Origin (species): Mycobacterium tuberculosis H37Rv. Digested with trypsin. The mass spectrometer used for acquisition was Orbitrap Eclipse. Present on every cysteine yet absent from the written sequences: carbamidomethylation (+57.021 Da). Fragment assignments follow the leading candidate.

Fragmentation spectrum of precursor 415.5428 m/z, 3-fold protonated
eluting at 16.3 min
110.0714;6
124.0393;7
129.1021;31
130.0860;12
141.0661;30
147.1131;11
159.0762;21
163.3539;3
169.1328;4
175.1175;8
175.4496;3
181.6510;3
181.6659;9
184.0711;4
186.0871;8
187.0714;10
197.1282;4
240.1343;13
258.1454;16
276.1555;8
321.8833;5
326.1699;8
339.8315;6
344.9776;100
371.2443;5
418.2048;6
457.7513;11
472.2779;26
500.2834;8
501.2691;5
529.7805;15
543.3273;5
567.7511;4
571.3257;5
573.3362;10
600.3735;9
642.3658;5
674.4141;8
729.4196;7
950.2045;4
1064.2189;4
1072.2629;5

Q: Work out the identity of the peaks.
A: 129.10 = y(1)-H2O, 130.09 = y(1)-NH3, 147.11 = y(1), 159.08 = a(2), 187.07 = b(2), 258.15 = y(2)-H2O, 276.16 = y(2), 326.17 = int(PVE), 457.75 = y(8)^2, 472.28 = y(4), 501.27 = y(9)^2, 529.78 = y(10)^2, 600.37 = y(5), 729.42 = y(6)

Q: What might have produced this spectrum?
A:
#1 GEGSGQEKPVEK	very high, 99%

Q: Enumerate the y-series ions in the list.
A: y1, y2, y4, y5, y6, y8, y9 and y10.

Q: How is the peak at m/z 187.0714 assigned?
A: m/z 187.0714: b(2), the first 2 residues (GE), charge 1+.

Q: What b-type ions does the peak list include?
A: b2.